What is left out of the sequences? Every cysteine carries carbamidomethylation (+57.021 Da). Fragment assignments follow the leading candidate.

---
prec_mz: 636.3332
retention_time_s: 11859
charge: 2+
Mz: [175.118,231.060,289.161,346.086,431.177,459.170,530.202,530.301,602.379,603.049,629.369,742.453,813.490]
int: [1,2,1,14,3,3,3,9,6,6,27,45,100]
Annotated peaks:
y1+	175.118
y5+	530.301
y6+	629.369
y7+	742.453
y8+	813.490
b2+	231.060
b3+	346.086
b4+	459.170
b5+	530.202
a4+	431.177
Best hit: DDDIALVNAGIR (99%)
Calculated mass: 1270.6517 Da
Mass error: +0.1 ppm
Share of listed intensity explained: 94%
Bond coverage: 7 of 11
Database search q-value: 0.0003
Protein: Xanthine dehydrogenase (LOC112273311, A0A2K1IVG5)
Precursor neutral mass: 1270.652 Da

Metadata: Biological source: Physcomitrium patens. Enzyme: trypsin. Mass spectrometer: LTQ Orbitrap Velos.